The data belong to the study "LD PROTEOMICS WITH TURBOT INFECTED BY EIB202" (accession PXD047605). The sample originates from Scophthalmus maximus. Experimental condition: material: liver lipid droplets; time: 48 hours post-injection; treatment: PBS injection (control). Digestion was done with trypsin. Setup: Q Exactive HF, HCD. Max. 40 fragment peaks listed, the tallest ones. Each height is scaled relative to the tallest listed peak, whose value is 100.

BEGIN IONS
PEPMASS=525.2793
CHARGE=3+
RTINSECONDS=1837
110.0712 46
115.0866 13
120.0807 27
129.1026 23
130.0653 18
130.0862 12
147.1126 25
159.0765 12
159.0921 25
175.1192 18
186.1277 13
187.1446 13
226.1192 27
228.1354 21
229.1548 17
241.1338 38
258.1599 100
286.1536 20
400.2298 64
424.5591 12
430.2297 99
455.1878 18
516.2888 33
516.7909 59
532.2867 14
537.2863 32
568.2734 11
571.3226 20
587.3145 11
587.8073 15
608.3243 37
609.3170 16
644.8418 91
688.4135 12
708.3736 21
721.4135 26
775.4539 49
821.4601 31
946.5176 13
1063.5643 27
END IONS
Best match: WVPQNDLLAHPGAR (0.99)
PTMs: none | Elemental formula: C71H108N22O19 | Calculated mass: 1572.8161 Da | Intensity explained: 58% | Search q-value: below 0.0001 | Observed mass: 1572.816 Da | Stretches of unproven order: W1-V2, P3-Q4, N5-L7, P11-A13
Peak identities: 110.0712 imm H, 159.0921 imm W, 175.1192 y1+, 226.1192 internal PQ, 258.1599 a2+, 286.1536 b2+, 400.2298 y4+, 430.2297 y12+++, 455.1878 internal PQND, 532.2867 y10++, 537.2863 y5+, 568.2734 internal PQNDL, 587.3145 y11-H2O++, 587.8073 b10++, 608.3243 y6+, 644.8418 y12++, 721.4135 y7+, 1063.5643 y10+